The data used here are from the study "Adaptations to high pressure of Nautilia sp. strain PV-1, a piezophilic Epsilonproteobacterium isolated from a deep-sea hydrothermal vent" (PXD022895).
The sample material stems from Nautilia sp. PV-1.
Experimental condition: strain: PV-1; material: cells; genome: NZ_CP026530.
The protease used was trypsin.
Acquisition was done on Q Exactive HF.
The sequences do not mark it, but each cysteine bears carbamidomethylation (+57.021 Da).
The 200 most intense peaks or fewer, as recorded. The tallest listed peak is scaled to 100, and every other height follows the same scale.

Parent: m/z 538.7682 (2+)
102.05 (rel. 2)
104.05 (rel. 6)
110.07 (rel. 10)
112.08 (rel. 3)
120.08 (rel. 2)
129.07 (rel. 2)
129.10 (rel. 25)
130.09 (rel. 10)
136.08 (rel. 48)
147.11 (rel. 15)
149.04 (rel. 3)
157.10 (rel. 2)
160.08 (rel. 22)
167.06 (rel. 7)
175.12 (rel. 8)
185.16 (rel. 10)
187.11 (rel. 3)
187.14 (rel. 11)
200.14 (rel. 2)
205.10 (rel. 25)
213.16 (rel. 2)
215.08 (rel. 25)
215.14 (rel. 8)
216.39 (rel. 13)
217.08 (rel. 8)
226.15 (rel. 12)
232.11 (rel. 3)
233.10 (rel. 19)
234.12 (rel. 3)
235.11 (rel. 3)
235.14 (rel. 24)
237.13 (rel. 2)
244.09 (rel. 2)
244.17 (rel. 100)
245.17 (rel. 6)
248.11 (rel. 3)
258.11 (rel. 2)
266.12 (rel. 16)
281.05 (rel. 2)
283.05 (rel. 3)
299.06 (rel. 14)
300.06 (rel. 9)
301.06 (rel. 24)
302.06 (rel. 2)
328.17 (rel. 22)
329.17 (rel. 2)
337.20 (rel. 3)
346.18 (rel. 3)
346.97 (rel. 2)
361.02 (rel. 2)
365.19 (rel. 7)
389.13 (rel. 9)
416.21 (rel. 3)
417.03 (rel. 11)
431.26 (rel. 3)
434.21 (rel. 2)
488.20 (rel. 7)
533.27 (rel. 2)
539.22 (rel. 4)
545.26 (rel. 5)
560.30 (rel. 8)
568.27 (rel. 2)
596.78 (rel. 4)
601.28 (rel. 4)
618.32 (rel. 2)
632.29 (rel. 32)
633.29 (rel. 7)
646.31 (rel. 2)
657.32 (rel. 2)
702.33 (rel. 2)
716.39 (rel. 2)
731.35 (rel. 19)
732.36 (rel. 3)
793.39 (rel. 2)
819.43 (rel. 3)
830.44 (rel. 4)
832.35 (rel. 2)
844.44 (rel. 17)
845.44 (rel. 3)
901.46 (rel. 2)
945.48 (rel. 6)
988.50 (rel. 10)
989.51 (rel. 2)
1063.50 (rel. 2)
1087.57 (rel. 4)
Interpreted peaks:
244.17: y2
632.29: y6
215.08: b2-H2O
205.10: a2
129.10: y1-H2O
328.17: b3-H2O
233.10: b2
731.35: y7
844.44: y8
147.11: y1
226.15: y2-H2O
187.14: internal TI-CO
130.09: y1-NH3
185.16: internal IV-CO
389.13: internal SEGD
215.14: internal TI
217.08: internal SE
633.29: y6 iso1
104.05: immonium M
245.17: y2 iso1
945.48: y9
545.26: y5
416.21: y4
845.44: y8 iso1
732.36: y7 iso1
346.18: b3
187.11: internal VS
102.05: immonium E
329.17: b3-H2O iso1
213.16: internal IV
Matches:
1. MTIVSEGDPK: high, 99%
Mods: none
Calculated monoisotopic mass: 1075.5220 Da
Mass error: -0.1 ppm
Bond coverage: 8 of 9
Neutral mass: 1075.522 Da
Order taken from the database: G7-D8